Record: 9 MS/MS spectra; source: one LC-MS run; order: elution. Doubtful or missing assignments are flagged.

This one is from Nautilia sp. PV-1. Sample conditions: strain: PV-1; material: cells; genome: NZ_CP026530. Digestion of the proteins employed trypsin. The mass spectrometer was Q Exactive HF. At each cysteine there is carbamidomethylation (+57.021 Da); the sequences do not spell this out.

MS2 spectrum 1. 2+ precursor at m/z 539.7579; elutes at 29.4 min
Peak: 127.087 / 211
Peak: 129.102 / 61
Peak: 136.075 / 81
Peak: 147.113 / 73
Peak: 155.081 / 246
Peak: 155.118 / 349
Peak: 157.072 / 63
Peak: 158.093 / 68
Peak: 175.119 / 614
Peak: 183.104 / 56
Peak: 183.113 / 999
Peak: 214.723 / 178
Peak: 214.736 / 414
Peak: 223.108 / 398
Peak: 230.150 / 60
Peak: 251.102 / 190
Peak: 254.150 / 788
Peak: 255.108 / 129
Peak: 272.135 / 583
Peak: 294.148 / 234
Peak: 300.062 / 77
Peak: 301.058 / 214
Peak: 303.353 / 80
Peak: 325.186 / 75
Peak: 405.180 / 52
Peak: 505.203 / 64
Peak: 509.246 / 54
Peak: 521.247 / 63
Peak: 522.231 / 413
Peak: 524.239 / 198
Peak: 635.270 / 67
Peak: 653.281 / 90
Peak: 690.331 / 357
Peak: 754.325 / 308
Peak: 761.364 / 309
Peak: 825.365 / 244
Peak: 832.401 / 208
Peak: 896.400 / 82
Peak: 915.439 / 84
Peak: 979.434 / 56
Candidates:
* (+26)-VGAATETEM(ox)K | good, 85%
Mass error: +0.0 ppm
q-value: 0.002
Protein: Chaperonin GroEL (groEL, B9L698)
Stretches of unproven order: V1-G2, T7-E8
Fragment ions: 129.102 y1-H2O, 147.113 y1, 155.118 a2, 183.113 b2, 230.150 y2-CH4SO, 254.150 b3, 294.148 y2, 325.186 b4, 405.180 y3-H2O, 524.239 y4, 635.270 y5-H2O, 653.281 y5, 690.331 y6-CH4SO, 754.325 y6, 761.364 y7-CH4SO, 825.365 y7, 832.401 y8-CH4SO, 896.400 y8

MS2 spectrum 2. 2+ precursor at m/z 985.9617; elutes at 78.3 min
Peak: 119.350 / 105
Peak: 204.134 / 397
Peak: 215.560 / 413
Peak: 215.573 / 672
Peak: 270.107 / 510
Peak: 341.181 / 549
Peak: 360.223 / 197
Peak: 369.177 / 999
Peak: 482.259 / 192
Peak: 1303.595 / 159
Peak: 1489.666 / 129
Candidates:
* (+26)-AGDVIADGPNM(ox)DNGELGVGK | tentative, 40%
Fragment ions: 204.134 y2, 270.107 b3, 341.181 a4, 360.223 y4, 369.177 b4, 482.259 b5, 1303.595 y13, 1489.666 y15

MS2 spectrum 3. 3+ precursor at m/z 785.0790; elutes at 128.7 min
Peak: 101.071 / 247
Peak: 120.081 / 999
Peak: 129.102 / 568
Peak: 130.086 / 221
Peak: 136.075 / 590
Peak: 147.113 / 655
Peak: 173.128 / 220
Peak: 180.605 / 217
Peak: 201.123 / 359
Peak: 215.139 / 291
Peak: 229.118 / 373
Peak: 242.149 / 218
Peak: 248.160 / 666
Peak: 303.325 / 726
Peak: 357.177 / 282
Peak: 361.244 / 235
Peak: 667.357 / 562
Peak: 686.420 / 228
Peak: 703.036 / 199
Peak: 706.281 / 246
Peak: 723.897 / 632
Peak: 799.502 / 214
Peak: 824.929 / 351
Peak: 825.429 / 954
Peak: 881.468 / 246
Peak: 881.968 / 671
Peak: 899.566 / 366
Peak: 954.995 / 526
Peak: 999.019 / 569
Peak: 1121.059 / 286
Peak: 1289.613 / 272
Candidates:
* IDQSFISDIPYNRDDVIITK via the M+1 peak | firm, 99%
Elemental formula: C105H166N26O35
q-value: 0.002
Protein: Diguanylate cyclase/phosphodiesterase (NAMH_1799, B9L727)
Stretches of unproven order: I1-D2, S4-F5, S7-D8, P10-I17
Fragment ions: 101.071 imm Q, 120.081 imm F, 129.102 y1-H2O, 130.086 y1-NH3, 136.075 imm Y, 147.113 y1, 201.123 a2, 215.139 IT internal, 229.118 b2, 248.160 y2, 357.177 b3, 361.244 y3, 667.357 y11++, 723.897 y12++, 824.929 y14++, 825.429 y14++ isotope, 881.468 y15++, 881.968 y15++ isotope

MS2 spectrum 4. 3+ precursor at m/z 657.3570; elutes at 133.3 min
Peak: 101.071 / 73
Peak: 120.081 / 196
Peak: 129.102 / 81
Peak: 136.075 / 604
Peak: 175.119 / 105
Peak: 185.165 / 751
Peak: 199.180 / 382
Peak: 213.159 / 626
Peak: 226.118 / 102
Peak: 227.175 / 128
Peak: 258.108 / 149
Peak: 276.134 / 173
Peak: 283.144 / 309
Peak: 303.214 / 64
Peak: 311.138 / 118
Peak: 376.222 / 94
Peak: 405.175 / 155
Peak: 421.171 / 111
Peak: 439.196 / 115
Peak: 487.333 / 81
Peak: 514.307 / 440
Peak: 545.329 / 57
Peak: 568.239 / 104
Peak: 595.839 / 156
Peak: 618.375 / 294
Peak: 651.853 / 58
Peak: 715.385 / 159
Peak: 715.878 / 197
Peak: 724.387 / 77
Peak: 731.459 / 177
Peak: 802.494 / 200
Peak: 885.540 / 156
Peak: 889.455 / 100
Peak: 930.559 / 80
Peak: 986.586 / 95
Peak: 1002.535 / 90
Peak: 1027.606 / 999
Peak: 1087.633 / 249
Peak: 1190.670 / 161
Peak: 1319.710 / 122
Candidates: no confident match

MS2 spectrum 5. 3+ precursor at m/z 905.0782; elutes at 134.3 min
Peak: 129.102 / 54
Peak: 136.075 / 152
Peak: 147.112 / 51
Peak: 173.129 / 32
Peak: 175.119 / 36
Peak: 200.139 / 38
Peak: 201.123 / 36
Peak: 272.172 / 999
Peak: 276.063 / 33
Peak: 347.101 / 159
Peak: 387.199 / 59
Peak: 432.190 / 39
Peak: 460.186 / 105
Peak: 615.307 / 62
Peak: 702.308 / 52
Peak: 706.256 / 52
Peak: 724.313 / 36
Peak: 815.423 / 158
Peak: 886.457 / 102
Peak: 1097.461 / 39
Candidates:
* ACDILEPLYDEGNDGYASIEVDPR via the M+2 peak | good, 90%
Elemental formula: C116H175N29O44S
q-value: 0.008
Protein: Transaldolase (tal, B9LA49)
Stretches of unproven order: A1-D3, L5-E6, P7-Y16, S18-I19, E20-V21
Fragment ions: 136.075 imm Y, 173.129 SI-CO internal, 175.119 y1, 201.123 SI internal, 272.172 y2, 276.063 CD internal, 347.101 b3, 387.199 y3, 432.190 a4, 460.186 b4, 615.307 y5, 702.308 b6, 815.423 y7, 886.457 y8

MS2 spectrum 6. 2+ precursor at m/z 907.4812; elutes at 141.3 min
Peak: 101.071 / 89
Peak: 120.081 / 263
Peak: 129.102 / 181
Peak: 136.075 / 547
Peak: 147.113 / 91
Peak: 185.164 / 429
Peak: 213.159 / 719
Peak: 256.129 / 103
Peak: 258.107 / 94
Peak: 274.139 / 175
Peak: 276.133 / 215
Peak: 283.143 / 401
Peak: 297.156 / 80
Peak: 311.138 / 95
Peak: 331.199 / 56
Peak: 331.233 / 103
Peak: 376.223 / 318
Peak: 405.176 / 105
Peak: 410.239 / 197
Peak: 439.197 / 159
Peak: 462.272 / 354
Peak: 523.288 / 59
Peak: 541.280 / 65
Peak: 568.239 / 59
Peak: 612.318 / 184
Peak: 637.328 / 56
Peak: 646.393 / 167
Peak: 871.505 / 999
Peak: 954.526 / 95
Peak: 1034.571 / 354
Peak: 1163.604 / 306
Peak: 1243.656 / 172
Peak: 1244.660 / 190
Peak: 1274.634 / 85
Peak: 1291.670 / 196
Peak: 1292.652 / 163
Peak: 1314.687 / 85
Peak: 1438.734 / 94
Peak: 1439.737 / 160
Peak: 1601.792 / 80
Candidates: unknown

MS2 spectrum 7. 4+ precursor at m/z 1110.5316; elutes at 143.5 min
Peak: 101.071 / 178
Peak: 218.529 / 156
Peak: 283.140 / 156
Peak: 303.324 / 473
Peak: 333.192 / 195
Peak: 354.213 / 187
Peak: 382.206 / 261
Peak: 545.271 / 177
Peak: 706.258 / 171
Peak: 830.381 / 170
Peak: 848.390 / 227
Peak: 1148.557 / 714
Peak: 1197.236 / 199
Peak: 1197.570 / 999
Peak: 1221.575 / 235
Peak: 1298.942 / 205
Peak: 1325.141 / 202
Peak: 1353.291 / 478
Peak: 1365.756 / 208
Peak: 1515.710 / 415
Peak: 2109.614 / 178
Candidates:
* GPQVYTMAPPKEEMTQSQVSITCMVKGFYPPDIYTEWK via the M+2 peak | tentative, 60%
Fragment ions: 101.071 imm Q, 283.140 b3, 333.192 y2, 354.213 a4, 382.206 b4, 545.271 b5, 830.381 b8-H2O, 848.390 b8, 1148.557 y9, 1197.236 y30+++, 1197.570 y30+++ isotope, 1325.141 y22++, 1515.710 y12

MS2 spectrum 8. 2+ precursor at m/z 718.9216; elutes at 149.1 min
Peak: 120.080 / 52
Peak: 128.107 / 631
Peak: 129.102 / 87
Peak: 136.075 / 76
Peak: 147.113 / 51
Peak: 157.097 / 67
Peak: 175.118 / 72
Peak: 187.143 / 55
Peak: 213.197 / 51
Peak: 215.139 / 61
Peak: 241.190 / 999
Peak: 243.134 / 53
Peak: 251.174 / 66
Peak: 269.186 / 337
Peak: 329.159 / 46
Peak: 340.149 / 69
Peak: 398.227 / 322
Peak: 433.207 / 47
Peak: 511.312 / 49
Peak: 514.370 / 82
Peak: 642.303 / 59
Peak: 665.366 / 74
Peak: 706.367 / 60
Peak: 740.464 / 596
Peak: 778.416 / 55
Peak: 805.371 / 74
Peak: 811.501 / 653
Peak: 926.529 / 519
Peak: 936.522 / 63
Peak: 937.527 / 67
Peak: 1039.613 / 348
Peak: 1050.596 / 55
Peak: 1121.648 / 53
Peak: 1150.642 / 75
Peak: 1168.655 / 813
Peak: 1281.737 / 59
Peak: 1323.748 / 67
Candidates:
* (ac)-LIELDAPEIIIR | fair, 70%
Fragment ions: 128.107 a1, 175.118 y1, 215.139 IE-CO internal, 241.190 a2, 243.134 IE internal, 251.174 b2-H2O, 269.186 b2, 398.227 b3, 511.312 b4, 514.370 y4, 740.464 y6, 811.501 y7, 926.529 y8, 1039.613 y9, 1150.642 y10-H2O, 1168.655 y10, 1281.737 y11

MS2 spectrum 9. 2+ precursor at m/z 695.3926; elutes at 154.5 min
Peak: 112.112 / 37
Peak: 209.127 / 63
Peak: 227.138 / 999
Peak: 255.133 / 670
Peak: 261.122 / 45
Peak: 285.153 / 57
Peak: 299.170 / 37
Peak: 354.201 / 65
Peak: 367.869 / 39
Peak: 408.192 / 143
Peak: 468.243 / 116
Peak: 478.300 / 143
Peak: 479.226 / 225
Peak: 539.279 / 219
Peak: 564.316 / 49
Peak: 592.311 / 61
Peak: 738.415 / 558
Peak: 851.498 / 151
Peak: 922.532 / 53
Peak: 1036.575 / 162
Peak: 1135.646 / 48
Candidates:
* (+26)-DLVNAIPYFAIK | good, 85%
Mass error: +0.2 ppm
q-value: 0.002
Protein: Aconitate hydratase B (acnB, B9L6J0)
Stretches of unproven order: D1-L2, P7-Y8, F9-K12
Fragment ions: 227.138 a2, 255.133 b2, 261.122 PY internal, 285.153 VNA internal, 299.170 NAI internal, 354.201 b3, 408.192 PYF internal, 468.243 b4, 478.300 y4, 479.226 PYFA internal, 539.279 b5, 592.311 PYFAI internal, 738.415 y6, 851.498 y7, 922.532 y8, 1036.575 y9, 1135.646 y10